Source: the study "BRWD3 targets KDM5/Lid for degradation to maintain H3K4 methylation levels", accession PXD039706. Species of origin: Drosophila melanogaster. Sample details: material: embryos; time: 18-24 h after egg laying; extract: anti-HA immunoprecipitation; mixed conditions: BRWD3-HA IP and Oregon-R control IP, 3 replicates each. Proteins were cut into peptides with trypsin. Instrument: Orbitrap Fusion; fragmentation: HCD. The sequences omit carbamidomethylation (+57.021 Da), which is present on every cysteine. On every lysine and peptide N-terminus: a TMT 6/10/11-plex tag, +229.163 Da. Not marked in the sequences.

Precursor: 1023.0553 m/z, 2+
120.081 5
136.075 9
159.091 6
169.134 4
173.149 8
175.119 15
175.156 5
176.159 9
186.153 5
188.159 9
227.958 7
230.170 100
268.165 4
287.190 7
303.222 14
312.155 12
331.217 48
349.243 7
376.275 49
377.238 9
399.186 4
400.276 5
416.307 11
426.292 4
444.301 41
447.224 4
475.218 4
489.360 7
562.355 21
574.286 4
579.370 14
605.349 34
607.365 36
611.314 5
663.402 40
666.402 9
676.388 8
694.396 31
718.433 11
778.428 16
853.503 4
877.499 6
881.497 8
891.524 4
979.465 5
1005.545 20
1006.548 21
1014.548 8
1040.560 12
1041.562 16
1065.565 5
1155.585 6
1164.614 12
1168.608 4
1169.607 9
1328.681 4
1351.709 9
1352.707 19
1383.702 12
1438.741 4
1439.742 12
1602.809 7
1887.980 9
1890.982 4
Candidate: TLYSPVDYVDTWK
Reliability: 99%
Modifications: only the fixed ones | Molecular formula: C91[13C]8H147N17[15N]2O27 | Monoisotopic mass: 2044.0923 Da | Mass error: +1.8 ppm | Explained intensity: 67% | Bond coverage: 11 of 12 | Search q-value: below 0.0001 | Taxon: Drosophila melanogaster | Precursor neutral mass: 2044.096 Da
Annotated peaks:
120.081 5 <unknown>
136.075 9 <Imm-Y>
159.091 6 <Imm-W>
169.134 4 <unknown>
173.149 8 <unknown>
175.119 15 <unknown>
175.156 5 <unknown>
176.159 9 <unknown>
186.153 5 <unknown>
188.159 9 <unknown>
227.958 7 <unknown>
230.170 100 <cleaved tag>
268.165 4 <unknown>
287.190 7 <unknown>
303.222 14 <a1>
312.155 12 <int(PVD)>
331.217 48 <b1>
349.243 7 <unknown>
376.275 49 <y1>
377.238 9 <unknown>
399.186 4 <int(SPVD)>
400.276 5 <unknown>
416.307 11 <a2>
426.292 4 <b2-H2O>
444.301 41 <b2>
447.224 4 <int(YSPV)>
475.218 4 <int(PVDY)>
489.360 7 <unknown>
562.355 21 <y2>
574.286 4 <int(PVDYV)>
579.370 14 <a3>
605.349 34 <unknown>
607.365 36 <b3>
611.314 5 <unknown>
663.402 40 <y3>
666.402 9 <a4>
676.388 8 <b4-H2O>
694.396 31 <b4>
718.433 11 <unknown>
778.428 16 <y4>
853.503 4 <unknown>
877.499 6 <y5>
881.497 8 <unknown>
891.524 4 <unknown>
979.465 5 <unknown>
1005.545 20 <b7>
1006.548 21 <b7 M+1>
1014.548 8 <parent-NH3++>
1040.560 12 <y6>
1041.562 16 <unknown>
1065.565 5 <unknown>
1155.585 6 <y7>
1164.614 12 <unknown>
1168.608 4 <b8>
1169.607 9 <unknown>
1328.681 4 <unknown>
1351.709 9 <y9>
1352.707 19 <unknown>
1383.702 12 <unknown>
1438.741 4 <y10>
1439.742 12 <unknown>
1602.809 7 <unknown>
1887.980 9 <unknown>
1890.982 4 <unknown>